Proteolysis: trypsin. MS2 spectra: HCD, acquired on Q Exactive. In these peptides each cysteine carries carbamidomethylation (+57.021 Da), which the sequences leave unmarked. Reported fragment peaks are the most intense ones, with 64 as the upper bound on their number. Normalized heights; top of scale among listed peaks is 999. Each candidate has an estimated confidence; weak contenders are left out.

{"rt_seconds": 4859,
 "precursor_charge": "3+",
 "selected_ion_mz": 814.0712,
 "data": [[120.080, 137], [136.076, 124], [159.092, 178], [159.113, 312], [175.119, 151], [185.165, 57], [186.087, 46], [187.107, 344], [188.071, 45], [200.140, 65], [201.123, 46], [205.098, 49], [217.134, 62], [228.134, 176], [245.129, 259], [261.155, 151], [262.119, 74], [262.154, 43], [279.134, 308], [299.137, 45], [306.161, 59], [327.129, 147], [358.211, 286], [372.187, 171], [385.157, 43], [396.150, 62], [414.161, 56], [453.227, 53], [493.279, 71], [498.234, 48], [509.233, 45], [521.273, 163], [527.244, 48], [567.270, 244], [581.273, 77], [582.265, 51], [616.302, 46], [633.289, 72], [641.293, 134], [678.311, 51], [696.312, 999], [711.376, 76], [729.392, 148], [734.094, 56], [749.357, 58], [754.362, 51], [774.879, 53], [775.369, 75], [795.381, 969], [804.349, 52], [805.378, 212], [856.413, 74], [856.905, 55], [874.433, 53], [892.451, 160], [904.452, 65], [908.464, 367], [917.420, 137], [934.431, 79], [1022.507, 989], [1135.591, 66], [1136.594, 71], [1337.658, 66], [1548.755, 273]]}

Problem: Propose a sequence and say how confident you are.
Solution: SVGQPFLYPDNSLNLVENFMR [secure]

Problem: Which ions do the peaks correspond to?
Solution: 175.119 y1, 306.161 y2, 453.227 y3, 567.270 y4, 696.312 y5, 795.381 y6, 908.464 y7, 1022.507 y8, 1135.591 y9, 1548.755 y13, 774.879 y13++, 856.413 y14++, 187.107 b2, 372.187 b4, 729.392 b7, 892.451 b8, 711.376 b7-H2O, 159.113 a2, 186.087 int(GQ), 200.140 int(LN-CO), 201.123 int(SL), 217.134 int(PF-CO), 228.134 int(LN), 245.129 int(PF), 262.119 int(NF), 327.129 int(PDN), 358.211 int(PFL), 414.161 int(PDNS), 521.273 int(PFLY), 527.244 int(PDNSL), 120.080 immonium F, 136.076 immonium Y, 1136.594 y9 isotope

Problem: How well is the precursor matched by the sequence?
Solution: Against the calculated m/z of 814.0704, the error is +1.0 ppm.

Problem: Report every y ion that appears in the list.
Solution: y1, y2, y3, y4, y5, y6, y7, y8, y9, y13 and y14.

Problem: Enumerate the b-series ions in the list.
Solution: b2, b4, b7 and b8.

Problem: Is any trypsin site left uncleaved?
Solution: The peptide contains none.